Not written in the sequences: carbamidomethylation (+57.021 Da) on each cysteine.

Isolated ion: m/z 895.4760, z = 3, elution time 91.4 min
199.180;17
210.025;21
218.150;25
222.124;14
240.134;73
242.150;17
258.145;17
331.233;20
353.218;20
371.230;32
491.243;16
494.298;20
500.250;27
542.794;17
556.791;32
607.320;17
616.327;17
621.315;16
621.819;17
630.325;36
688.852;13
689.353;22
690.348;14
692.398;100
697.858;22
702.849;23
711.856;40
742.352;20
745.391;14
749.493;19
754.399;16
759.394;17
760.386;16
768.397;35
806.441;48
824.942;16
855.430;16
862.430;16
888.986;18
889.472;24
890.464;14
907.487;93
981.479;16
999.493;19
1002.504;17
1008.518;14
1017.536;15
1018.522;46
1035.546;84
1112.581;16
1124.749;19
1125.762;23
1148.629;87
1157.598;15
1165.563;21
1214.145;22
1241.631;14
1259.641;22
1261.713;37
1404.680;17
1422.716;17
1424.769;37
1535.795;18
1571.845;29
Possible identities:
* EKLEAYQHLFYLLQTNPTYLAK isolated at M+1: fairly high, 90%
PTMs: none | Intensity explained: 75% | Cleavages seen: 15 of 21 | Taxon: Homo sapiens | Neutral mass: 2683.406 Da (M+1 peak) | Residues whose order the peaks leave open: E1-K2, E4-Q7, P17-T18, A21-K22
Fragment matches:
218.150,y2
240.134,b2-H2O
242.150,int. LQ
258.145,b2
331.233,y3
353.218,b3-H2O
371.230,b3
491.243,b8-H2O^2
494.298,y4
500.250,b8^2
556.791,b9^2
621.315,b10-H2O^2
621.819,b10-NH3^2
630.325,b10^2
692.398,y6
702.849,b11-H2O^2
711.856,b11^2
759.394,b12-H2O^2
768.397,b12^2
806.441,y7
824.942,b13^2
862.430,b7
889.472,prec-NH3^3
890.464,y8-NH3
907.487,y8
981.479,b8-H2O
999.493,b8
1017.536,y9-H2O
1018.522,y9-NH3
1035.546,y9
1112.581,b9
1148.629,y10
1241.631,b10-H2O
1259.641,b10
1261.713,y11
1404.680,b11-H2O
1422.716,b11
1424.769,y12
1535.795,b12
1571.845,y13

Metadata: Source species: Homo sapiens. Recorded for this sample: material: lung tissue; clinical group: lung adenocarcinoma tumor; method: nanoLC-MS/MS, Q Exactive Plus, data-dependent, label-free. Digestion protease: trypsin. Precursors were fragmented using HCD.